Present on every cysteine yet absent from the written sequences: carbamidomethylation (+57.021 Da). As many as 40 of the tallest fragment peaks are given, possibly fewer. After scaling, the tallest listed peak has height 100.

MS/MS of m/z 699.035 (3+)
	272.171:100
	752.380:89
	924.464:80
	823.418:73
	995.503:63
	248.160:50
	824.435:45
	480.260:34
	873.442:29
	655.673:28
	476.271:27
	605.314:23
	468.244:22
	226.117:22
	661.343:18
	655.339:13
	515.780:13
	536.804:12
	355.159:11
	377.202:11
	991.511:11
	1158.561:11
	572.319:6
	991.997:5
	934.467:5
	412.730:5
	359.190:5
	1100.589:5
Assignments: y2+ +TK (248.160); y3+ +E (377.202); y4+ +V (476.271); y5+ +E (605.314); y6+ +F (752.380); y7+ +A (823.418); y8+ +T (924.464); y9+ +A (995.503); y10+ +Y (1158.561); y17++ (991.511); y17+++ (661.343); b4+ (468.244); b7++ +LKD (412.730); b9+ +LY (1100.589); y3-H2O+ (359.190); y16-NH3++ (934.467); int PQ (226.117); int PQE (355.159)
Top hit: IPQELKDLYATAFEVETK, probability 99%
Mods: none; Molecular formula: C96H151N21O31; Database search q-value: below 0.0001; Protein match: Ribonucleoside-diphosphate reductase (nrdA, Q88NM8); Position in protein: 840-857; Measured neutral mass: 2094.083 Da

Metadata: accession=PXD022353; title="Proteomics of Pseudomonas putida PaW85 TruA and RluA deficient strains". Derived from Pseudomonas putida KT2440. Cells grown in M9 glucose + casamino acids to mid-log (OD580 ~1.0); whole-cell proteome trypsin digested; label-free LC-MS/MS on Agilent 1200 nanoLC with LTQ Orbitrap XL; MaxQuant/Perseus quantification. Experimental condition: strain: PaW85 (KT2440 isogenic); material: whole cells; genotype: rluA deletion; medium: M9 glucose + casamino acids; time: mid-log phase. The proteins were cleaved with trypsin. Measurements were performed with LTQ Orbitrap XL as the instrument.